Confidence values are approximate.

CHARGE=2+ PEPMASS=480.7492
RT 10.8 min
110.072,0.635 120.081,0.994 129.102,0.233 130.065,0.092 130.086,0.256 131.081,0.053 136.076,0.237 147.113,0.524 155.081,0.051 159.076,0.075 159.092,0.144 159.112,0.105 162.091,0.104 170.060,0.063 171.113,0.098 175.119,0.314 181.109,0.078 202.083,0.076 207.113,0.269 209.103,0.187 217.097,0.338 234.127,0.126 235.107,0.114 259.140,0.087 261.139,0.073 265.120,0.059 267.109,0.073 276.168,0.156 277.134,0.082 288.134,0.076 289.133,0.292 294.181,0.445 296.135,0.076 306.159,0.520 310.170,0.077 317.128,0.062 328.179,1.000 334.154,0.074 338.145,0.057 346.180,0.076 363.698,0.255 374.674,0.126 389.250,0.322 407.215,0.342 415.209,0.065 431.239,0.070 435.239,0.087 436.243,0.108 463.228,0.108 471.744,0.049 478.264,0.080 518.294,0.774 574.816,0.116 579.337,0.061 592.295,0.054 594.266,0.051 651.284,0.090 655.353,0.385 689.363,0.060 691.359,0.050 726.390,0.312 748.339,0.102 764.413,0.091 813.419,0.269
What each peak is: 175.12 -> y1 +R | 276.17 -> y2 +T | 389.25 -> y3 +I | 518.29 -> y4 +E | 655.35 -> y5 +H | 328.18 -> y5²⁺ | 726.39 -> y6 +A | 363.70 -> y6²⁺ | 813.42 -> y7 +S | 407.22 -> y7²⁺ | 235.11 -> b2 +FS | 259.14 -> y2-NH3 | 217.10 -> b2-H2O | 288.13 -> b3-H2O | 207.11 -> a2 | 471.74 -> parent-H2O²⁺ | 131.08 -> int(SA-CO) | 159.08 -> int(SA) | 181.11 -> int(AH-CO) | 209.10 -> int(AH) | 267.11 -> int(HE) | 296.14 -> int(SAH) | 338.15 -> int(AHE) | 110.07 -> imm. H | 120.08 -> imm. F
Call: FSAHEITR
Probability correct: 0.99
Modified residues: none | Error: +1.4 ppm | Share of listed intensity explained: 58% | From protein: Flagellar associated protein (CHLRE_05g245701v5, A0A2K3DS96) | Protein positions: 52-59 | Stretches of unproven order: none

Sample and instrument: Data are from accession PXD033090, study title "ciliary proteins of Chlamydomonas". The sample was sourced from Chlamydomonas reinhardtii. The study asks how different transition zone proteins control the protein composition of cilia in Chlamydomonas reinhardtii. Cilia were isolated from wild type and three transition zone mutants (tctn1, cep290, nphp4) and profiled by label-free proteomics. The sample: strain: 21gr (CC-1690, mt+); genotype: wild type; material: cilia. Digested with trypsin. Run on Q Exactive HF, fragmented with HCD.